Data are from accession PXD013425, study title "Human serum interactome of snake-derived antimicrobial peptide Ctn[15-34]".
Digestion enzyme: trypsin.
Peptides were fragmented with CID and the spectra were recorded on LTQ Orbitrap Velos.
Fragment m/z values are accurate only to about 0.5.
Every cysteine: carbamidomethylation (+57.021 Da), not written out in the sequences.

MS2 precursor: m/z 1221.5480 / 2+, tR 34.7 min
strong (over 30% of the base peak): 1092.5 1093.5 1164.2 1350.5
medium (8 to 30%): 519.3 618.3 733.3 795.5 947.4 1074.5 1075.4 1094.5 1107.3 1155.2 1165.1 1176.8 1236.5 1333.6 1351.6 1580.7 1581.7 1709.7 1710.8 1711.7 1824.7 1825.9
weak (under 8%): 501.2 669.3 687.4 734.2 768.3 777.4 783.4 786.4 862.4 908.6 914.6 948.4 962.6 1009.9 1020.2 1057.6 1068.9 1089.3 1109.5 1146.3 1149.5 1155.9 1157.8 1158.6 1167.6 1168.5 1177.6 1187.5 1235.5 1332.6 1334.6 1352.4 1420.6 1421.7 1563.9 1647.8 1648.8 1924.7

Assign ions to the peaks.
b4-H2O (501.2) | b4 (519.3) | b5 (618.3) | b6 (733.3) | b6 13C (734.2) | y7 (795.5) | b7 (862.4) | y8 (908.6) | y17++ (962.6) | y18++ (1020.2) | y10-H2O (1074.5) | y10 (1092.5) | y10 13C (1093.5) | b9 (1109.5) | y20-H2O++ (1155.2) | y20++ (1164.2) | b11-H2O (1332.6) | y12 (1333.6) | y12 13C (1334.6) | b11 (1350.5) | b11 13C (1351.6) | y13 (1420.6) | y13 13C (1421.7) | y14 (1580.7) | y14 13C (1581.7) | b14 (1647.8) | b14 13C (1648.8) | y15 (1709.7) | y15 13C (1710.8) | y16 (1824.7) | y16 13C (1825.9)

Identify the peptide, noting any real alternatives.
1. DCKDVDECSLKPSICGTAVCK (99%)